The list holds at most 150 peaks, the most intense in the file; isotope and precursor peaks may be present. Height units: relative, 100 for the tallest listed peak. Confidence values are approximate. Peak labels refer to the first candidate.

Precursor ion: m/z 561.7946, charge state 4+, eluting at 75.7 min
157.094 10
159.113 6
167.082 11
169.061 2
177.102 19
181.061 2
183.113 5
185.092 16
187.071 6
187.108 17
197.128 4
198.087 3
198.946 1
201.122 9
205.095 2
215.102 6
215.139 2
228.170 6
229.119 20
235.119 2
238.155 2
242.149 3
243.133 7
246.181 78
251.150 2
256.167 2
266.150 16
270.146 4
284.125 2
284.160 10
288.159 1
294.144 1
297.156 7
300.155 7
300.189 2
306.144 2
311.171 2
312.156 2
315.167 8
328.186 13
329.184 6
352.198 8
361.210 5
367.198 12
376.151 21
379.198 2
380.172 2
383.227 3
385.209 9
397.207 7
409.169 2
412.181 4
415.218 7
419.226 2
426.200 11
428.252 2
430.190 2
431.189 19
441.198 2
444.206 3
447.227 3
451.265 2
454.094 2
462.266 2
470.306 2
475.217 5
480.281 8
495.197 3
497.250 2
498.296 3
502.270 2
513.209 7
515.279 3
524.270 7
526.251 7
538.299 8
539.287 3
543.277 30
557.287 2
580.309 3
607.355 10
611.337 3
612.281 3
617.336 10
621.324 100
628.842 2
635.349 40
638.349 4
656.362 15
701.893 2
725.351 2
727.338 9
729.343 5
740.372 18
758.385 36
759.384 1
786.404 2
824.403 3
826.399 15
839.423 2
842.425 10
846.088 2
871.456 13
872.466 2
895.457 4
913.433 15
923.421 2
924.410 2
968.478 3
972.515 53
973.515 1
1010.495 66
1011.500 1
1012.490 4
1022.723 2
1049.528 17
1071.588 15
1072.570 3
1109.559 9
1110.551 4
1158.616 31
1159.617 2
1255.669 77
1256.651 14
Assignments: 246.181: y2 | 361.210: y3 | 524.270: y4 | 621.324: y5 | 758.385: y6 | 972.515: y8 | 1071.588: y9 | 1158.616: y10 | 1255.669: y11 | 419.226: y11^3 | 229.119: b2 | 328.186: b3 | 415.218: b4 | 543.277: b5 | 656.362: b6 | 842.425: b8 | 1049.528: b19^2 | 228.170: y2-H2O | 740.372: y6-H2O | 397.207: b4-H2O | 526.251: b5-NH3 | 638.349: b6-H2O | 201.122: a2 | 300.189: a3 | 515.279: a5 | 557.287: parent-H2O^4 | 159.113: internal VS-CO | 167.082: internal PS-H2O | 169.061: internal EG-H2O | 177.102: internal GF-CO | 185.092: internal PS | 187.071: internal EG | 187.108: internal VS | 197.128: internal TL-H2O | 205.095: internal GF | 215.102: internal DV | 215.139: internal TL | 235.119: internal HP | 242.149: internal QI | 243.133: internal IE | 251.150: internal LH | 266.150: internal PSV-H2O | 284.160: internal PSV | 297.156: internal VSQ-H2O | 300.155: internal IEG | 311.171: internal SQI-H2O | 315.167: internal VSQ | 329.184: internal SQI | 352.198: internal TLH | 376.151: internal PYD | 385.209: internal PSVT | 428.252: internal VSQI | 430.190: internal DVSQ | 431.189: internal EGFP | 447.227: internal IEGF | 451.265: internal VTLH | 475.217: internal PYDV | 498.296: internal PSVTL | 513.209: internal HPYD | 635.349: internal PSVTLH | 759.384: y6 M+1 | 973.515: y8 M+1 | 1159.617: y10 M+1
Putative IDs:
#1 LDVSQIEGFPSVTLHPYDVK [0.99]
PTMs: none
Molecular formula: C103H158N24O32
Theoretical neutral mass: 2243.1474 Da
Explained intensity: 72%
Cleavages seen: 16 of 19
Protein: D-isomer specific 2-hydroxyacid dehydrogenase NAD-binding domain-containing protein (SMACR_09303, A0A8S8ZUD4)
Residues: 38-57
Precursor neutral mass: 2243.149 Da
Stretches of unproven order: L1-D2, E7-G8, T13-L14

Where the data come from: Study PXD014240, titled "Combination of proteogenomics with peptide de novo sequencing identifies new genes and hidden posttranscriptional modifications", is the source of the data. Species sampled: Sordaria macrospora. Sample conditions: strain: R19027 (wild type); genotype: wild type; genome: PRJNA391581; material: mycelium; time: 7 days; medium: BMM liquid medium; method: trypsin digestion, pH 8. Digestion of the proteins employed trypsin.